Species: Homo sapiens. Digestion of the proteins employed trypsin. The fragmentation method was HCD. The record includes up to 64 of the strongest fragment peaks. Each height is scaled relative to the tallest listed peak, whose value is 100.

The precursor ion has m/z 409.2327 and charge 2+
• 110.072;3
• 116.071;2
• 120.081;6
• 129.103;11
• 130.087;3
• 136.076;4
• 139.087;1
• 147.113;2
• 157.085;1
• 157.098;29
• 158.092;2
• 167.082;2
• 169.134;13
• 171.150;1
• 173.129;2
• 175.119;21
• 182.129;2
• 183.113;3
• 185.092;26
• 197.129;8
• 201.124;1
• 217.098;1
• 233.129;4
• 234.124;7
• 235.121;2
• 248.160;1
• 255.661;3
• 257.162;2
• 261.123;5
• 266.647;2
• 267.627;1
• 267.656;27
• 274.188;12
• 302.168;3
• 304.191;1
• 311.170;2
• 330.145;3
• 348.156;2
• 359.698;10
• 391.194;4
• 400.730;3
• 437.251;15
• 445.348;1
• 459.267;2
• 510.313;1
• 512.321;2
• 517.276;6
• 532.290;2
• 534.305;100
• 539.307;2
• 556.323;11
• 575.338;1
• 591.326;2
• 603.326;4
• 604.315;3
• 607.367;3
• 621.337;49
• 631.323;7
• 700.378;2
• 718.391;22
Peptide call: VPSPYVR
P(correct): 99%
Precursor mass error: +1.8 ppm
Intensity explained: 79%
Species: Homo sapiens
Residues whose order the peaks leave open: none
Peak labels: 136.076 [Imm-Y], 157.098 [PS-28 internal], 158.092 [y1-17], 167.082 [PS-18 internal], 169.134 [a2], 175.119 [y1], 185.092 [PS internal], 197.129 [b2], 233.129 [PY-28 internal], 257.162 [y2-17], 261.123 [PY internal], 267.656 [y4^2+], 274.188 [y2], 302.168 [y5-18^2+], 311.170 [y5^2+], 330.145 [SPY-18 internal], 348.156 [SPY internal], 359.698 [y6^2+], 437.251 [y3], 517.276 [y4-17], 534.305 [y4], 603.326 [y5-18], 604.315 [y5-17], 621.337 [y5], 700.378 [y6-18], 718.391 [y6]